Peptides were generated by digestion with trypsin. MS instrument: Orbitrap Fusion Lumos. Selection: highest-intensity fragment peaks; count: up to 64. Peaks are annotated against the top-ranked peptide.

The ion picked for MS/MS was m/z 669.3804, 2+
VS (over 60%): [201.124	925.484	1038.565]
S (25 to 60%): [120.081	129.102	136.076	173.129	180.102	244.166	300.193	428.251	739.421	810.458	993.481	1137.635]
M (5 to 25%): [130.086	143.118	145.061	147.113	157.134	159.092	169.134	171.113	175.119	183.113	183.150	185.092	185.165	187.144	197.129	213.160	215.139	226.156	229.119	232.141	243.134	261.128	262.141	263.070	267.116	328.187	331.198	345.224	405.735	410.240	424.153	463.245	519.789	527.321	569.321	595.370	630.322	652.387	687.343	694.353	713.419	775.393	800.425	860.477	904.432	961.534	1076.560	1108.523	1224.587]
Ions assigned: int(LG-CO) 143.12 | int(SG) 145.06 | int(LG) 171.11 | a2+ 173.13 | y1+ 175.12 | b2-H2O+ 183.11 | int(IV-CO) 185.17 | b2+ 201.12 | int(IV) 213.16 | int(ID) 229.12 | y2+ 232.14 | b3+ 300.19 | int(VID) 328.19 | y3+ 345.22 | y8++ 405.74 | y9++ 463.25 | y10++ 519.79 | y11++ 569.32 | y5+ 595.37 | y6+ 652.39 | y7+ 739.42 | y8+ 810.46 | y9+ 925.48 | y10+ 1038.57 | y11+ 1137.64
Peptide: SIVIDASGHLLGR (0.99)
PTMs: none; Chemical formula: C58H100N18O18; Monoisotopic mass: 1336.7463 Da; Precursor mass error: -0.0 ppm; Intensity explained: 54%; Backbone bonds with an ion: 10 of 12; Neutral mass: 1336.746 Da; Termini: one end was not made by the enzyme; Residues the ladder does not order: S1-I2, H9-L10